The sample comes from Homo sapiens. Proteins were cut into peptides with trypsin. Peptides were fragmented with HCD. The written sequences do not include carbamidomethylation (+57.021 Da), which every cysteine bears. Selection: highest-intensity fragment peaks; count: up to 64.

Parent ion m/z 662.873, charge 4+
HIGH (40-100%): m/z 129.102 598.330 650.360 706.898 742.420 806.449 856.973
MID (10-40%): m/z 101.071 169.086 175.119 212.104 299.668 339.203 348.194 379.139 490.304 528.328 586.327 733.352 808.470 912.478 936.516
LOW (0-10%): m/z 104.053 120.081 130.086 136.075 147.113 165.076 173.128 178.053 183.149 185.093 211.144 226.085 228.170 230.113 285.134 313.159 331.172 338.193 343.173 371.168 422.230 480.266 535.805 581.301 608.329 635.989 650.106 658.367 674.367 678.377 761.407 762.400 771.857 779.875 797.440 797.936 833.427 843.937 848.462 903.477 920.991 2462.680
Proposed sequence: KVGNQAPLQTQALQTASLRDGPAKR (99%)
Mods: none | Molecular formula: C112H194N38O36 | Theoretical neutral mass: 2647.4518 Da | Intensity explained: 64% | Organism: Homo sapiens | Precursor neutral mass: 2647.463 Da
Peak identities: 101.071 is immonium Q, 175.119 is y1, 211.144 is b2-NH3, 212.104 is internal-QT-H2O, 228.170 is b2, 230.113 is internal-QT, 299.668 is b6++, 339.203 is internal-PLQ, 348.194 is b7++, 371.168 is internal-GNQA, 528.328 is y5, 535.805 is y10++, 581.301 is b6-NH3, 586.327 is y11++, 598.330 is b6, 650.360 is y12++, 658.367 is p-H2O++++, 706.898 is y13++, 742.420 is y14++, 797.440 is y15-H2O++, 797.936 is y15-NH3++, 806.449 is y15++, 808.470 is b8, 848.462 is y16-NH3++, 856.973 is y16++, 912.478 is y17-NH3++, 920.991 is y17++, 936.516 is b9